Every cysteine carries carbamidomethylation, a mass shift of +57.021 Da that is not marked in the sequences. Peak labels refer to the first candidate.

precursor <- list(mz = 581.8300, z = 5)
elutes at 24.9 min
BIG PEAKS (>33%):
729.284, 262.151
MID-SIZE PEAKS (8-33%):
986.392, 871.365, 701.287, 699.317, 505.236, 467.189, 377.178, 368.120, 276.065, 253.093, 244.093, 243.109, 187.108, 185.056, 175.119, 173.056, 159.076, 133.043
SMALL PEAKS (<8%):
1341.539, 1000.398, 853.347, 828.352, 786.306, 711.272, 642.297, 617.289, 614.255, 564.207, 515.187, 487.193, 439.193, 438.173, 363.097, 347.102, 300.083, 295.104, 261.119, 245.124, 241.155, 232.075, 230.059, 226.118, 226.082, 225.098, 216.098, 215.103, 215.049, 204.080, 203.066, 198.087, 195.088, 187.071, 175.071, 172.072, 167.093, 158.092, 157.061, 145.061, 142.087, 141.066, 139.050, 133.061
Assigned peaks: 175.119 -> y1, 262.151 -> y2, 377.178 -> y3, 505.236 -> y4, 642.297 -> y5, 699.317 -> y6, 871.365 -> y8, 986.392 -> y9, 215.103 -> b2, 467.189 -> b4, 729.284 -> b6, 828.352 -> b7, 1000.398 -> b9, 158.092 -> y1-NH3, 245.124 -> y2-NH3, 853.347 -> y8-H2O, 564.207 -> b5-H2O, 711.272 -> b6-H2O, 187.108 -> a2, 439.193 -> a4, 701.287 -> a6, 145.061 -> int GD-CO, 159.076 -> int DA-CO, 167.093 -> int GH-CO, 173.056 -> int GD, 175.071 -> int DS-CO, 185.056 -> int DS-H2O, 187.071 -> int DA, 195.088 -> int GH, 203.066 -> int DS, 204.080 -> int AC-CO, 216.098 -> int DQ-CO, 225.098 -> int DH-CO, 232.075 -> int AC, 244.093 -> int DQ, 253.093 -> int DH, 276.065 -> int CD, 347.102 -> int DAC, 363.097 -> int CDS, 368.120 -> int DHD, 438.173 -> int DGHQ, 515.187 -> int DHDF, 133.043 -> C(cam) immonium
Hits: {"DVDHDFVGDACDSDQDKDGDGHQDSR": "99%"}
PTMs: only the fixed ones; Chemical formula: C113H165N37O52S; Matched intensity: 83%; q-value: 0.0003; Protein: Cartilage oligomeric matrix protein (COMP, F6U3D3); Organism: Equus caballus; Stretches of unproven order: D1-V2, D3-H4, D5-F6, G8-D9, A10-K17, G19-D20

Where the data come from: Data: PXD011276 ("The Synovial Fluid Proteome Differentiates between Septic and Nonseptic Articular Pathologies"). This sample is of Equus caballus origin. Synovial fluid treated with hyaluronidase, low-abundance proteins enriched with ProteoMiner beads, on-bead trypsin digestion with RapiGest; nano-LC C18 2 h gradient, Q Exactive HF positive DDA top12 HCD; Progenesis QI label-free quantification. Recorded for this sample: material: synovial fluid; health: healthy; collection: post mortem, abattoir; extract: ProteoMiner low-abundance protein enrichment, on-bead tryptic digest. Enzyme: trypsin.